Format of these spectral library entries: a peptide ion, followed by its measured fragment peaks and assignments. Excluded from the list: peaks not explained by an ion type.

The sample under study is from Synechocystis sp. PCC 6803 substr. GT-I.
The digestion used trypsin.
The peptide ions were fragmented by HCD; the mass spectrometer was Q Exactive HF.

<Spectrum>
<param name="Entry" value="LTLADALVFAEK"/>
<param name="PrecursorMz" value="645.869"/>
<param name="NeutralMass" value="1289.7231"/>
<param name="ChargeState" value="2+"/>
<masses>187.144 963.515 215.139 892.478 1076.599 494.261 310.212 197.129 777.451 593.330 347.193 706.414 300.155 185.129 157.134 1177.648 371.193 147.113 399.224 276.156 286.176 567.315 258.145 328.224 258.109 496.276 399.260 284.197 348.156</masses>
<heights>100 96 80 73 59 50 50 46 32 30 23 23 21 18 18 15 14 9 9 9 8 7 6 6 5 5 4 4 4</heights>
<label>"a2+" "y9+" "b2+" "y8+" "y10+" "y4+" "b3-H2O+" "b2-H2O+" "y7+" "y5+" "y3+" "y6+" "int LAD" "int LA" "int LA-CO" "y11+" "int LADA" "y1+" "int DALV" "y2+" "int TLA" "b6-H2O+" "y2-H2O+" "b3+" "int ADA" "b5-H2O+" "b4+" "int ALV" "int FAE"</label>
</Spectrum>
Confidence: 0.99